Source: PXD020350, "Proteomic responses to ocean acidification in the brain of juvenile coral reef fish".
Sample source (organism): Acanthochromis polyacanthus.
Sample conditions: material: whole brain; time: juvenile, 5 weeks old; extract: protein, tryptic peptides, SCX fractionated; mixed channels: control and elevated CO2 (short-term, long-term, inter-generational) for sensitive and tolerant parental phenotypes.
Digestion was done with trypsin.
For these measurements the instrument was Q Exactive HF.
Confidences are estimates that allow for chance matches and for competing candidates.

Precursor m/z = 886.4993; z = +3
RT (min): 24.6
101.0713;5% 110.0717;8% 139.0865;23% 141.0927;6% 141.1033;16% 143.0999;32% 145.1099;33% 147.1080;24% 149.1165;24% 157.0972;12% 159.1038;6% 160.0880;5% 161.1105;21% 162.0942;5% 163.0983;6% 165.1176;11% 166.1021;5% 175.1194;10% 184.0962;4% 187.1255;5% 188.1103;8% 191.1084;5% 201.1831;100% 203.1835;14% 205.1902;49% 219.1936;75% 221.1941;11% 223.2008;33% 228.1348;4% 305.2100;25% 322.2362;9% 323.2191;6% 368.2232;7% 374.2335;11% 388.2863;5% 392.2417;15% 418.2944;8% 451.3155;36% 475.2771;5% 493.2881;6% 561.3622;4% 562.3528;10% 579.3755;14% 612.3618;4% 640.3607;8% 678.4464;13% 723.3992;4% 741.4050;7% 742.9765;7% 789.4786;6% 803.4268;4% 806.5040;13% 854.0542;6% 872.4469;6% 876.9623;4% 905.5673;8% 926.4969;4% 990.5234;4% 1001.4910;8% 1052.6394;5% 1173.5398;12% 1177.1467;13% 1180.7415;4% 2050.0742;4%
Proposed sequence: [iTRAQ8plex]-STFTMEGDK[iTRAQ8plex]FVQVQK[iTRAQ8plex]
Confidence in the match: very high, 99%
Modifications: an iTRAQ 8-plex tag on the N-terminus, an iTRAQ 8-plex tag on K9 and an iTRAQ 8-plex tag on K15 | Formula: C98[13C]21H193N28[15N]3O34S | Calculated mass: 2656.4663 Da | Intensity explained: 27% | Backbone bonds with an ion: 13 of 14 | Protein's organism: Acanthochromis polyacanthus | Stretches of unproven order: G7-D8
Peak assignments:
- 101.07: Imm-Q
- 305.21: whole tag
- 392.24: b1
- 451.32: y1
- 475.28: b2-H2O
- 493.29: b2
- 561.36: y2-H2O
- 562.35: y2-NH3
- 579.38: y2
- 612.36: a3
- 640.36: b3
- 678.45: y3
- 723.40: b4-H2O
- 741.41: b4
- 742.98: y7 2+
- 789.48: y4-NH3
- 803.43: b9 2+
- 806.50: y4
- 872.45: b5
- 876.96: b10 2+
- 905.57: y5
- 926.50: b11 2+
- 990.52: b12 2+
- 1001.49: b6
- 1052.64: y6
- 1173.54: b8